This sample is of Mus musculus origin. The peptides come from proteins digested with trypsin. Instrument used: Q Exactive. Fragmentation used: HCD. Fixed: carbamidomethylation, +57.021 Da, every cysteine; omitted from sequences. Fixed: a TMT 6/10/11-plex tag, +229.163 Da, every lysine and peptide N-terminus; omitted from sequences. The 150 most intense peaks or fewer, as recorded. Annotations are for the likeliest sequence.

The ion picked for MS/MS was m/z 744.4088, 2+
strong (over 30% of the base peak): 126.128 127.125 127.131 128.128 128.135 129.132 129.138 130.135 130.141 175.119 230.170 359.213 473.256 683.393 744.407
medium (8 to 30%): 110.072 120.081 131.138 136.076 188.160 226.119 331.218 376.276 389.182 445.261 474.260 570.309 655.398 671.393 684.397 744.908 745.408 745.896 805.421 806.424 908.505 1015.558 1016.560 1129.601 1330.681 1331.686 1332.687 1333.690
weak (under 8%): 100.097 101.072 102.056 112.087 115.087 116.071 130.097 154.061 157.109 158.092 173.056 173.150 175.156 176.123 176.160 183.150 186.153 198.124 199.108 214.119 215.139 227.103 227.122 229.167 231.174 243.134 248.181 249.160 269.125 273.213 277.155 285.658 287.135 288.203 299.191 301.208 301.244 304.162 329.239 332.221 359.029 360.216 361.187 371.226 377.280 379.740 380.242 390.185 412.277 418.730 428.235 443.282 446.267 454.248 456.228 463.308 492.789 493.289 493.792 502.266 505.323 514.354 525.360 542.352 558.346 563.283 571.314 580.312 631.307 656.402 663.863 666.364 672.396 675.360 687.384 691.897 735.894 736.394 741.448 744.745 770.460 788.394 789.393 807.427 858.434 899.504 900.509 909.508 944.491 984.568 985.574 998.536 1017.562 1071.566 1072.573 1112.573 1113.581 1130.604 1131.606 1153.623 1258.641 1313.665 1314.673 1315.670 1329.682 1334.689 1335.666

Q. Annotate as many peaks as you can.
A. 101.072 [Q immonium]; 102.056 [E immonium]; 112.087 [R-NH3 immonium]; 126.128 [reporter]; 127.125 [reporter]; 127.131 [reporter]; 128.128 [reporter]; 128.135 [reporter]; 129.132 [reporter]; 129.138 [reporter]; 130.135 [reporter]; 130.141 [reporter]; 131.138 [reporter]; 136.076 [Y immonium]; 157.109 [y1-H2O]; 158.092 [y1-NH3]; 175.119 [y1]; 176.123 [y1 isotope]; 198.124 [PQ-CO internal]; 215.139 [LE-CO internal]; 226.119 [PQ internal]; 227.122 [PQ internal isotope]; 230.170 [tag ion]; 231.174 [tag ion isotope]; 243.134 [LE internal]; 249.160 [YL-CO internal]; 277.155 [YL internal]; 287.135 [y2-NH3]; 304.162 [y2]; 331.218 [a1]; 332.221 [a1 isotope]; 359.213 [b1]; 360.216 [b1 isotope]; 389.182 [PQY internal]; 390.185 [PQY internal isotope]; 445.261 [a2]; 446.267 [a2 isotope]; 456.228 [b2-NH3]; 473.256 [b2]; 474.260 [b2 isotope]; 502.266 [LPQY internal]; 563.283 [y4-NH3]; 570.309 [b3]; 571.314 [b3 isotope]; 580.312 [y4]; 631.307 [PQYLE internal]; 655.398 [a4]; 656.402 [a4 isotope]; 666.364 [b4-NH3]; 683.393 [b4]; 684.397 [b4 isotope]; 735.894 [prec-NH3++]; 736.394 [prec-NH3++ isotope]; 744.407 [prec++]; 744.908 [prec++ isotope]; 745.408 [prec++ 2nd isotope]; 788.394 [y6-NH3]; 789.393 [y6-NH3 isotope]; 805.421 [y6]; 806.424 [y6 isotope]; 807.427 [y6 2nd isotope]; 908.505 [b6]; 909.508 [b6 isotope]; 998.536 [y8-NH3]; 1015.558 [y8]; 1016.560 [y8 isotope]; 1017.562 [y8 2nd isotope]; 1071.566 [b7]; 1072.573 [b7 isotope]; 1112.573 [y9-NH3]; 1113.581 [y9-NH3 isotope]; 1129.601 [y9]; 1130.604 [y9 isotope]; 1131.606 [y9 2nd isotope]

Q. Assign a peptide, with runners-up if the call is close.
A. {"ENPLPQYLER": 0.99}
Probably co-isolated: VNVEVEFAEPEPERK/3 at m/z 744.08, with 376.276 [y1]; 443.282 [b2]; 542.352 [b3]; 671.393 [b4]; 770.460 [b5]; 899.504 [b6]; 984.568 [y6]